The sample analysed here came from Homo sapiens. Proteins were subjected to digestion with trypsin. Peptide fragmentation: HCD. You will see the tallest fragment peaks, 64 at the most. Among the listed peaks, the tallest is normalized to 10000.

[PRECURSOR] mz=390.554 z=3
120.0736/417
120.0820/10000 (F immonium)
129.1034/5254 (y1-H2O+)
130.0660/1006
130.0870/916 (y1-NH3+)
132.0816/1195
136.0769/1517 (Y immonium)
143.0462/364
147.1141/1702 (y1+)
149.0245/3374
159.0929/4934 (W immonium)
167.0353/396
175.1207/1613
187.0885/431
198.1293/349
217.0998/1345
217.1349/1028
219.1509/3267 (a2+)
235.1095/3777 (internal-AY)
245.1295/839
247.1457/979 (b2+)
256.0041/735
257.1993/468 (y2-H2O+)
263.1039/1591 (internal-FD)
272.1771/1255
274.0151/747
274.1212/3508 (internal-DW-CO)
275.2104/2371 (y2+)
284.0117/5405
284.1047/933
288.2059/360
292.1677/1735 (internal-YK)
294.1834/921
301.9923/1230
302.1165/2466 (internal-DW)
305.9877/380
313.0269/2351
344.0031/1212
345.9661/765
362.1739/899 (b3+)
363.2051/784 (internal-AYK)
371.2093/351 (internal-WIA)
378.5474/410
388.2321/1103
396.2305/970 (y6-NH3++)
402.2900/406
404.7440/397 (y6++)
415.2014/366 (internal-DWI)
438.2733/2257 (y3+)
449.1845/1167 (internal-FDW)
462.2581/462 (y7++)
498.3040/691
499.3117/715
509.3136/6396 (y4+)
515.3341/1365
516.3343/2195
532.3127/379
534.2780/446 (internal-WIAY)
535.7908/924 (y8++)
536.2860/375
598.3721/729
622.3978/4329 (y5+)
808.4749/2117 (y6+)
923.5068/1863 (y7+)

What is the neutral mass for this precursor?
In daltons, 1168.640, from (m/z − 1.00728) × 3.

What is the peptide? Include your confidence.
VFDWIAYKK (confidence 0.99)

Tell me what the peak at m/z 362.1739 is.
The ion observed at m/z 362.1739 is b3+. It represents the first 3 residues (VFD), charge 1+.